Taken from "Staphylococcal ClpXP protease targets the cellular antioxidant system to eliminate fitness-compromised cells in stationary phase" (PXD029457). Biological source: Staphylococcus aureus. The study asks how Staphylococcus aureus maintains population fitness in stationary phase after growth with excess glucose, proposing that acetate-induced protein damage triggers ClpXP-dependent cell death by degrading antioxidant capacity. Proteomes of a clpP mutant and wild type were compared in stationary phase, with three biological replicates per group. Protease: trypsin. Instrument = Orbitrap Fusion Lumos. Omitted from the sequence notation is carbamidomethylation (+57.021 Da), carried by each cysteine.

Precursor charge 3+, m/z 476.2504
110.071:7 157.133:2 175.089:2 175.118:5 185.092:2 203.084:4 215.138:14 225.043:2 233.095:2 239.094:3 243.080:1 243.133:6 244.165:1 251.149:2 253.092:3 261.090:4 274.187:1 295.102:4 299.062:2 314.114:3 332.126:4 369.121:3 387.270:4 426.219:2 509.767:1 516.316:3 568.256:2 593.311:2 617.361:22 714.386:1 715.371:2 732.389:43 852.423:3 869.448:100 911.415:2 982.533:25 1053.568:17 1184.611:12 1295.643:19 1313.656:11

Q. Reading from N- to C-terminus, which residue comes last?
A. Residue: arginine (R).

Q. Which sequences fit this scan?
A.
1. IEMALHDTEIVR (0.99)

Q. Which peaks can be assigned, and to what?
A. 110.07 -> immonium H, 175.09 -> internal MA-CO, 175.12 -> y_1, 203.08 -> internal MA, 215.14 -> a_2, 233.10 -> internal EM-CO, 243.08 -> internal EM-H2O, 243.13 -> b_2, 251.15 -> internal LH, 253.09 -> internal HD, 261.09 -> internal EM, 274.19 -> y_2, 314.11 -> internal EMA-H2O, 332.13 -> internal EMA, 387.27 -> y_3, 426.22 -> y_7-H2O++, 516.32 -> y_4, 617.36 -> y_5, 714.39 -> y_6-H2O, 715.37 -> y_6-NH3, 732.39 -> y_6, 852.42 -> y_7-NH3, 869.45 -> y_7, 911.42 -> b_8, 982.53 -> y_8, 1053.57 -> y_9, 1184.61 -> y_10, 1295.64 -> y_11-H2O, 1313.66 -> y_11

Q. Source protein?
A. Formate acetyltransferase (pflB, Q99WZ7), residues 504 to 515.

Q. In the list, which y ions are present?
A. y1, y2, y3, y4, y5, y6, y7, y8, y9, y10 and y11.